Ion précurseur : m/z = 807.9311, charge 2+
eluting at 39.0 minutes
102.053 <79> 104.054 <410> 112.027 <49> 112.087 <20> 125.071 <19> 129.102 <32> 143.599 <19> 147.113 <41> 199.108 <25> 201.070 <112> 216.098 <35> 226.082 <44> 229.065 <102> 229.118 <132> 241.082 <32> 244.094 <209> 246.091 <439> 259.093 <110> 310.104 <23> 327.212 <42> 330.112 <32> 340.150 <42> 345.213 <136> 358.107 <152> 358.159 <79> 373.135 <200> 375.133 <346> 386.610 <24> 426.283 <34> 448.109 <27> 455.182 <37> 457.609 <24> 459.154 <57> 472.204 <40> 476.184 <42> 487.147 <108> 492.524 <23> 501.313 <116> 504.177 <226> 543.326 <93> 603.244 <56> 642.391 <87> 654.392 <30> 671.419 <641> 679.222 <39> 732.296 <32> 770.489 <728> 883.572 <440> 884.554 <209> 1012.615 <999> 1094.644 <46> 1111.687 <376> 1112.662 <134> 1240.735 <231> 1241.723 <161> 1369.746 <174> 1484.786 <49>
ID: MNEEVEIVGIRPTK (0.99)
PTMs: none
Formula: C69H119N19O23S
Calculated monoisotopic mass: 1613.8447 Da
Error: +1.8 ppm
Intensity explained: 82%
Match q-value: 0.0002
From protein: Elongation factor Tu (tuf, S5ZR24)
Neutral mass: 1613.848 Da
Stretches of unproven order: M1-N2, G9-I10, P12-T13
Marked peaks:
1012.62	y9
770.49	y7
671.42	y6
883.57	y8
246.09	b2
104.05	imm M
1111.69	y10
375.13	b3
1240.74	y11
504.18	b4
244.09	int. NE
373.14	int. NEE
358.11	b3-NH3
345.21	y3
229.12	int. EV
501.31	y4
259.09	int. EE
487.15	b4-NH3
229.07	b2-NH3
358.16	int. EEV
102.05	imm E
603.24	b5
226.08	int. NE-H2O
476.18	a4
340.15	int. EEV-H2O
327.21	int. GIR
147.11	y1
472.20	int. NEEV
216.10	int. NE-CO
426.28	int. VGIR
129.10	y1-H2O
241.08	int. EE-H2O
654.39	y6-NH3
199.11	int. PT
112.09	imm R-NH3

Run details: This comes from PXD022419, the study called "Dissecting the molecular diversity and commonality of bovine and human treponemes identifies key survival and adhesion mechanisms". Recorded for this sample: organism: Treponema pedis; material: cell pellet. The proteins were cleaved with trypsin. These spectra were measured on Q Exactive.